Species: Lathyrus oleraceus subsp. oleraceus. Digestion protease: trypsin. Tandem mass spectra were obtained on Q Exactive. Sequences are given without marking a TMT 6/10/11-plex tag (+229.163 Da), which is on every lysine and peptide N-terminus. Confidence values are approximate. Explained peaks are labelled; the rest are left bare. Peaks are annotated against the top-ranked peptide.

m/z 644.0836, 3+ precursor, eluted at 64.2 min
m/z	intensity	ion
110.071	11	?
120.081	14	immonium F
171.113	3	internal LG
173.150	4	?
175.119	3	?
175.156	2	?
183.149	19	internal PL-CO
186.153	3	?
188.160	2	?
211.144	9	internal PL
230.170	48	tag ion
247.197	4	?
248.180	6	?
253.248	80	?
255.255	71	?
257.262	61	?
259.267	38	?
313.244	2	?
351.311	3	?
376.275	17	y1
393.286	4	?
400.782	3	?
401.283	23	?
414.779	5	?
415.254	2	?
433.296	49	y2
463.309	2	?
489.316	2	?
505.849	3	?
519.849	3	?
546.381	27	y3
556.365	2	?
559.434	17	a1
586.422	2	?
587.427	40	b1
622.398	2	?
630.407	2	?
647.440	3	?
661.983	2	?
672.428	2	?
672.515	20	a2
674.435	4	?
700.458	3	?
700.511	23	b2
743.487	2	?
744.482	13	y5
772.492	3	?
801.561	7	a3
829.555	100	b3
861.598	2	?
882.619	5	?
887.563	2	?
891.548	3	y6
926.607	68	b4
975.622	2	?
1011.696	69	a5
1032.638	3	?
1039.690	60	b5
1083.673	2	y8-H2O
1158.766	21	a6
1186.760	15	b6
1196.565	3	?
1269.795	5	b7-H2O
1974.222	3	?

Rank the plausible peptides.
1) KLEPLFTPLGK, probability 99%